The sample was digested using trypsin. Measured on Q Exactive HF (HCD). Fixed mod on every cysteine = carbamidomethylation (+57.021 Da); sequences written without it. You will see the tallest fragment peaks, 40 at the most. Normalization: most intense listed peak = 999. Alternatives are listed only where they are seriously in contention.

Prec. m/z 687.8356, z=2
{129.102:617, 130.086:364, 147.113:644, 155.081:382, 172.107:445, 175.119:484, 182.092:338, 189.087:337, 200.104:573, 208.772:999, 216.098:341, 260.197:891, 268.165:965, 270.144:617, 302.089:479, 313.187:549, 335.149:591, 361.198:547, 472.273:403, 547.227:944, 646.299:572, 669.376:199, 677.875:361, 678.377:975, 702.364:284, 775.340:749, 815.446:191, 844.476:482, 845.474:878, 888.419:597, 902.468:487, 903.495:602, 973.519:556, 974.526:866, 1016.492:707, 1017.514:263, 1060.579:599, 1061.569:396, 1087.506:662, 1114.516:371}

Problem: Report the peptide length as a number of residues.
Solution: Number of residues: 13.

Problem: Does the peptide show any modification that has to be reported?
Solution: No, none.

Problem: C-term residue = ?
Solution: Arginine, R.

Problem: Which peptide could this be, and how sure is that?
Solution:
#1 TSVAGALEVPDCR	0.99

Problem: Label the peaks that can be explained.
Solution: 175.119 y1; 189.087 b2; 200.104 int(AGA); 270.144 b3-H2O; 313.187 int(AGAL); 335.149 y2; 547.227 y4; 646.299 y5; 775.340 y6; 888.419 y7; 1016.492 y9; 1087.506 y10

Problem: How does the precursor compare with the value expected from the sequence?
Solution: Error in ppm: -3.1 (calculated m/z 687.8377).

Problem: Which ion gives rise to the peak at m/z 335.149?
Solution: The peak at m/z 335.149 belongs to y2, i.e. the last 2 residues (CR), charge 1+.

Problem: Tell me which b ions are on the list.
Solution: b2.